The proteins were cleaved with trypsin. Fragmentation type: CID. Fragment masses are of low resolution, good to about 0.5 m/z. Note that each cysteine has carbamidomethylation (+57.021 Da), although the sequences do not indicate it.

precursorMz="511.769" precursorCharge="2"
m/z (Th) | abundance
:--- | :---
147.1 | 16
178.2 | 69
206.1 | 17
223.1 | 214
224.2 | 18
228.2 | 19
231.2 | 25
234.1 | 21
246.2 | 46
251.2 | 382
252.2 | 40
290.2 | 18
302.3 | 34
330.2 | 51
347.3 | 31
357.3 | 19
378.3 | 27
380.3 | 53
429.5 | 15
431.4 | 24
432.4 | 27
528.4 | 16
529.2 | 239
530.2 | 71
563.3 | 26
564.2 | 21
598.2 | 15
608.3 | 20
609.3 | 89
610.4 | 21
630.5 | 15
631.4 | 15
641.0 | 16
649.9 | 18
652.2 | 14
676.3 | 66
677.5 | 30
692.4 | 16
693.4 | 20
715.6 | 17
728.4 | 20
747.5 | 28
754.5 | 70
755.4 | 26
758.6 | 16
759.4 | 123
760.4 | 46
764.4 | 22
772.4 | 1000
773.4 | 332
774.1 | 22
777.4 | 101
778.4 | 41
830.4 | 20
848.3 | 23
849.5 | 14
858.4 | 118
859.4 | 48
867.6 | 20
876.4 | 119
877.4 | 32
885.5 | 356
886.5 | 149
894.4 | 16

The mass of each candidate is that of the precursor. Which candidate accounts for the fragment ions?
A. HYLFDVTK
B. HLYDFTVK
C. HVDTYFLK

HLYDFTVK, option B. Totals of matched b and y ions: 7 for A, 11 for B and 3 for C.

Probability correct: 99%
What each peak is:
mz,ion
223.1,a2
246.2,y2
251.2,b2
330.2,y3-NH3
347.3,y3
529.2,b4
530.2,b4 iso1
609.3,y5
610.4,y5 iso1
676.3,b5
677.5,b5 iso1
759.4,b6-H2O
760.4,b6-H2O iso1
772.4,y6
773.4,y6 iso1
777.4,b6
778.4,b6 iso1
858.4,b7-H2O
859.4,b7-H2O iso1
876.4,b7
877.4,b7 iso1
885.5,y7
886.5,y7 iso1